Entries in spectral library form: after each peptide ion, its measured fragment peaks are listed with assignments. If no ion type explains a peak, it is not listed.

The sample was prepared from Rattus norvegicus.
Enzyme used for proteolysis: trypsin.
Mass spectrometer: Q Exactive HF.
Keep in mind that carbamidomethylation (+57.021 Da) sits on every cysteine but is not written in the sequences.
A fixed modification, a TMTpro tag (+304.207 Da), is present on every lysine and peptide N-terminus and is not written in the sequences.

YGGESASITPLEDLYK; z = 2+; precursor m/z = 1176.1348
```
    2351.260  100 precursor
    1900.949  3 b(15)
    1883.989  5 y(15)
    1737.885  5 b(14)
    1640.906  5 y(12)
    1624.802  13 b(13)
    1553.876  4 y(11)
    1509.775  5 b(12)
    1482.838  10 y(10)
    1395.805  5 y(9)
    1380.734  5 b(11)
    1282.721  27 y(8)
    1264.710  2 y(8)-H2O
    1181.673  59 y(7)
    1170.595  47 b(9)
    1163.663  4 y(7)-H2O
    1152.584  10 b(9)-H2O
    1142.601  4 a(9)
    1084.622  3 y(6)
    1069.548  26 b(8)
    1051.538  19 b(8)-H2O
    1041.554  7 a(8)
    971.536  10 y(5)
    956.464  33 b(7)
    953.523  2 y(5)-H2O
    938.453  10 b(7)-H2O
    928.469  4 a(7)
    869.431  21 b(6)
    851.419  3 b(6)-H2O
    842.494  15 y(4)
    841.436  5 a(6)
    798.394  15 b(5)
    770.400  3 a(5)
    727.467  29 y(3)
    711.363  18 b(4)
    683.366  5 a(4)
    614.383  24 y(2)
    582.320  5 b(3)
    568.297  2 PLEDL internal
    525.299  6 b(2)
    468.277  18 b(1)
    455.213  5 PLED internal
    451.319  32 y(1)
    440.282  7 a(1)
    305.214  11 intact tag
```
Probability: 99%

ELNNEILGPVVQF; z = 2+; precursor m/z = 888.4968
```
    1383.785  3 b(10)
    1187.659  32 b(8)
    1170.635  3 b(8)-NH3
    1130.638  39 b(7)
    1113.618  6 b(7)-NH3
    1102.640  4 a(7)
    1017.554  62 b(6)
    1000.529  7 b(6)-NH3
    989.559  9 a(6)
    904.469  100 b(5)
    876.474  13 a(5)
    775.427  22 b(4)
    747.431  2 a(4)
    661.384  13 b(3)
    589.333  3 y(5)
    547.341  8 b(2)
    434.257  13 b(1)
    424.256  3 PVVQ internal
    393.213  3 y(3)
    367.234  3 LGPV internal
    353.219  6 GPVV internal
    305.215  4 intact tag
    296.197  4 PVV internal
    294.145  7 y(2)
    277.118  14 y(2)-NH3
    276.134  19 y(2)-H2O
    254.150  14 GPV internal
    244.093  2 NE internal
    228.134  12 LN internal
    197.128  12 PV internal
    169.134  22 PV-CO internal
    166.086  3 y(1)
    155.081  12 GP internal
    120.081  21 imm F
```
Probability: 99%

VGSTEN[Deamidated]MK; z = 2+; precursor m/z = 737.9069
```
    1474.805  100 precursor
    1071.531  22 y(7)
    1053.522  2 y(7)-H2O
    1024.494  8 b(7)
    1014.509  3 y(6)
    996.498  2 y(6)-H2O
    927.477  5 y(5)
    893.453  27 b(6)
    826.430  4 y(4)
    778.426  7 b(5)
    760.415  1 b(5)-H2O
    750.434  1 a(5)
    697.387  8 y(3)
    649.384  3 b(4)
    582.360  21 y(2)
    548.337  4 b(3)
    520.341  1 a(3)
    461.304  4 b(2)
    451.320  11 y(1)
    404.283  17 b(1)
    376.288  8 a(1)
    305.214  10 intact tag
```
Probability: 99%